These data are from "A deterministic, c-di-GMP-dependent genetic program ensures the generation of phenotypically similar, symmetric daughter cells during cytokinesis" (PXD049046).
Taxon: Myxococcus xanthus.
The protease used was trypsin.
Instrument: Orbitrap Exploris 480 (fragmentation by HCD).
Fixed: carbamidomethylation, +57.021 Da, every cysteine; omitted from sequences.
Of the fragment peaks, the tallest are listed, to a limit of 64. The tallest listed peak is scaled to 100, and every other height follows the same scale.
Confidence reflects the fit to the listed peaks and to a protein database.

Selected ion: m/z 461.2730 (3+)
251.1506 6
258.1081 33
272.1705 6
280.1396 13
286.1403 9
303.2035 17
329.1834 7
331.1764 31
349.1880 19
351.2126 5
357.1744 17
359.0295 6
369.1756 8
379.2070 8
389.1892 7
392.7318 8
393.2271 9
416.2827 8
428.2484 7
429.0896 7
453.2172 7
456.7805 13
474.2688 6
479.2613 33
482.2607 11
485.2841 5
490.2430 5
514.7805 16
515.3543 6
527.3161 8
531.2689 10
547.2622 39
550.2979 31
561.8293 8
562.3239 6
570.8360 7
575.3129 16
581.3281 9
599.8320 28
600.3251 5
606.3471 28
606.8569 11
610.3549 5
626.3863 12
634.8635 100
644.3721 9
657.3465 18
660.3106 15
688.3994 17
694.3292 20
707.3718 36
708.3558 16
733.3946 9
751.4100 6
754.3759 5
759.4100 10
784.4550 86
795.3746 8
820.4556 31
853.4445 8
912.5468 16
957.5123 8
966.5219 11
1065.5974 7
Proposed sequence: IGAEVKPGDVLVGK, 0.99
Mass error: -0.4 ppm | Backbone bonds with an ion: 8 of 13 | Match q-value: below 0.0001 | Protein match: DNA-directed RNA polymerase subunit beta (rpoB, Q1D7U3) | Residues: 896-909 | Species: Myxococcus xanthus | Neutral mass: 1380.797 Da | Residues whose order the peaks leave open: E4-V5, P7-D9, V12-K14
Marked peaks:
- y3, 303.2035
- y4, 416.2827
- y5, 515.3543
- y8, 784.4550
- y8(2+), 392.7318
- y9, 912.5468
- y9(2+), 456.7805
- y11(2+), 570.8360
- y12(2+), 606.3471
- y13(2+), 634.8635
- b10, 966.5219
- y11-H2O(2+), 561.8293
- y11-NH3(2+), 562.3239
- b6-NH3, 581.3281
- int(GAE), 258.1081
- int(GAEV), 357.1744
- int(PGDV), 369.1756
- int(AEVK), 428.2484
- int(PGDVL), 482.2607